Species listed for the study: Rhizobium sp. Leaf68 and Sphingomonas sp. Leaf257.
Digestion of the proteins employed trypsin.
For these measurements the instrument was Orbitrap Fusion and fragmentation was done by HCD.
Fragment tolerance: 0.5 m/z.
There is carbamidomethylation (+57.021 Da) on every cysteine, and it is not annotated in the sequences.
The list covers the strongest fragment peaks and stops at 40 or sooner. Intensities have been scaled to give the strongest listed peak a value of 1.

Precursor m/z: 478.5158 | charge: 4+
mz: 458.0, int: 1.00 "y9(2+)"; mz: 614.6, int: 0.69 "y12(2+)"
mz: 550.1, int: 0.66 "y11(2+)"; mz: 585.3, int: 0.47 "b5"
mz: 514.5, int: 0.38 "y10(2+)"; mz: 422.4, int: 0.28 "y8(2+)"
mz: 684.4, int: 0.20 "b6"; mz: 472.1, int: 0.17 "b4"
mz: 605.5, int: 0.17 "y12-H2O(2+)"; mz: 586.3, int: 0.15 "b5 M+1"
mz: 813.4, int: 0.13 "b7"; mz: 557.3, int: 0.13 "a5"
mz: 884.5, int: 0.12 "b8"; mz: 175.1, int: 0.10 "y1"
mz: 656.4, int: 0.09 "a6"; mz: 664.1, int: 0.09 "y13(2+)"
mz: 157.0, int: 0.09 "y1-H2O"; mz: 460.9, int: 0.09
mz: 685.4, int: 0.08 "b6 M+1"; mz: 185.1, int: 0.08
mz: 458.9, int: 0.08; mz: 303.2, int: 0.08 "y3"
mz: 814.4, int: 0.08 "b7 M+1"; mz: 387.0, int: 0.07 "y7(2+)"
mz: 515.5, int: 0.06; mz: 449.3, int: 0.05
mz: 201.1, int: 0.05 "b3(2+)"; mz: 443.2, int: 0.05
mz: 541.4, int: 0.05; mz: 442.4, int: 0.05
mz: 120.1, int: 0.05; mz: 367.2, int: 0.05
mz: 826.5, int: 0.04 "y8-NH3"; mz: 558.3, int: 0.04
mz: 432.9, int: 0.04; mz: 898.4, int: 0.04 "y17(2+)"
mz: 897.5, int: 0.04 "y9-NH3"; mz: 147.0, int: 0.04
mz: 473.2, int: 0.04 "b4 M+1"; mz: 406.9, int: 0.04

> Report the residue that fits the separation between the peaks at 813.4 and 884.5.
Gap 71.1: alanine (A), residue mass 71.0.

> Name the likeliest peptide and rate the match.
{"DREALVEALAALRAEGAR": 0.99}

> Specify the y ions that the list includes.
y1, y3, y7, y8, y9, y10, y11, y12, y13 and y17.

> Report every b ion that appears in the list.
b3, b4, b5, b6, b7 and b8.

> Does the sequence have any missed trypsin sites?
It contains 2, located after R2 and R13.